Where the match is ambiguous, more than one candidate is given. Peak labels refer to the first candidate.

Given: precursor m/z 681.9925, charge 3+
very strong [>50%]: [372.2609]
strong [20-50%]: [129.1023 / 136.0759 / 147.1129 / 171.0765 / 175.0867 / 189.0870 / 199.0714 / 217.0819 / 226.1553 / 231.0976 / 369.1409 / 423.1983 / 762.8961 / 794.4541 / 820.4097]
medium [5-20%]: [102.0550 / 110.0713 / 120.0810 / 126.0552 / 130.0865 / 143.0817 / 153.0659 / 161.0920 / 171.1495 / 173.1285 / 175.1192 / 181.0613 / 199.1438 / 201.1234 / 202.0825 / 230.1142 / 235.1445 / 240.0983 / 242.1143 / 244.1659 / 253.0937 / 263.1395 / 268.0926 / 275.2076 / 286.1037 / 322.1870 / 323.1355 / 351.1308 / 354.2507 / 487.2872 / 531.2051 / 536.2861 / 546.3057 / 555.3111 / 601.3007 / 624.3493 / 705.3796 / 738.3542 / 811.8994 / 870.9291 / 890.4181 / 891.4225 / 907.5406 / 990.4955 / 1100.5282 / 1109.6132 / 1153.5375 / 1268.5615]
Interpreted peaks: y1 147.11; y2 275.21; y3 372.26; y4 487.29; y5 624.35; y7 794.45; y8 907.54; y9 1109.61; y9 2+ 555.31; y12 2+ 705.38; y13 2+ 762.90; y14 2+ 820.41; y15 2+ 870.93; b2 217.08; y1-H2O 129.10; y1-NH3 130.09; y3-H2O 354.25; y4-H2O 2+ 235.14; y9-H2O 2+ 546.31; y14-NH3 2+ 811.90; b2-H2O 199.07; b3-H2O 286.10; a1 102.06; a2 189.09; SN internal 202.08; PK internal 226.16; HD internal 253.09; GLHD internal 423.20; imm. H 110.07
Ranking: {"ESSTDDSNVW[Oxidation]IGLHDPKK": 0.90}
Modified residues: oxidation on W10
Chemical formula: C87H134N24O33
Calculated mass: 2042.9545 Da
Error: +0.6 ppm
Backbone bonds with an ion: 13 of 17
Protein match: Lithostathine-1-beta (REG1B, P48304)
Residues: 90-107
Order not fixed by the main ion series: E1-S2, S7-V9, G12-L13

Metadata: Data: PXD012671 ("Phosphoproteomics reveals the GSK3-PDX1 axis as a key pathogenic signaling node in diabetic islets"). The study covers Homo sapiens and Mus musculus. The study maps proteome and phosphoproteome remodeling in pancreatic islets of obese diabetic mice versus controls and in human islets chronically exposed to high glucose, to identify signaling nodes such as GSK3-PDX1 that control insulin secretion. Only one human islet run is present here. Recorded for this sample: material: pancreatic islets. Peptides were generated by digestion with trypsin. How were the spectra acquired? On Q Exactive, using HCD.